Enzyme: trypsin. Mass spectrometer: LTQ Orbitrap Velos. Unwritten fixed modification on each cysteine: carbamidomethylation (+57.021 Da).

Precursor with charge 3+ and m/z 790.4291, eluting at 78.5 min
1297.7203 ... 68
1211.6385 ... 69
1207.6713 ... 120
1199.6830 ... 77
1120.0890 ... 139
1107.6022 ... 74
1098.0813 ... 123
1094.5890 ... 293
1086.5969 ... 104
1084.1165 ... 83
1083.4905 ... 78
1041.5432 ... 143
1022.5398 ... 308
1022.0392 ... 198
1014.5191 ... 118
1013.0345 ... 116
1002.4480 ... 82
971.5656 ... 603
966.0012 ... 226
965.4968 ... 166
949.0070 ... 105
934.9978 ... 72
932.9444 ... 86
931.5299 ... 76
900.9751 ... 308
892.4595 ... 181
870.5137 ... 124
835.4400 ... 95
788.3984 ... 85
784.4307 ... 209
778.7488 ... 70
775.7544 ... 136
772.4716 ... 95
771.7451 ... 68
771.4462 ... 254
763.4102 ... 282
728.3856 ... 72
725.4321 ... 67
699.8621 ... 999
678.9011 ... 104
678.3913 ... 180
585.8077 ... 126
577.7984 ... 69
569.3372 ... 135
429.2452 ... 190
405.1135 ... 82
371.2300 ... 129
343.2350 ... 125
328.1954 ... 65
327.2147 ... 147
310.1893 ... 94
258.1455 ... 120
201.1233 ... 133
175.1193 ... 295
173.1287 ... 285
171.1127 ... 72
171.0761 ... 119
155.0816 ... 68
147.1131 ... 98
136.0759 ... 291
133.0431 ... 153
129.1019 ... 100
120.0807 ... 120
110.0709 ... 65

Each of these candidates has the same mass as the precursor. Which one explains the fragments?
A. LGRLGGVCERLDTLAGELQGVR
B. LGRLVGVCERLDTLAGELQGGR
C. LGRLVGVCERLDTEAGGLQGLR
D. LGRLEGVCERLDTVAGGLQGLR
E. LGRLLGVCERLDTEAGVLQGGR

Best fit: D
Per candidate, the matched b and y ions number 6 for A, 6 for B, 12 for C, 22 for D and 6 for E.

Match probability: 0.99
Matched peaks: 175.1193 y1+; 771.4462 y8+; 870.5137 y9+; 971.5656 y10+; 1086.5969 y11+; 1199.6830 y12+; 678.3913 y13++; 900.9751 y17++; 965.4968 y18++; 1022.0392 y19++; 171.1127 b2+; 327.2147 b3+; 569.3372 b5+; 725.4321 b7+; 585.8077 b10++; 699.8621 b12++; 835.4400 b15++; 892.4595 b17++; 949.0070 b18++; 1013.0345 b19++; 1041.5432 b20++; 1098.0813 b21++; 328.1954 y3-NH3+; 1120.0890 y21-NH3++; 310.1893 b3-NH3+; 784.4307 p-H2O+++; 173.1287 TV-CO internal; 201.1233 TV internal; 133.0431 imm. C(cam); 966.0012 y18++ iso1; 1022.5398 y19++ iso1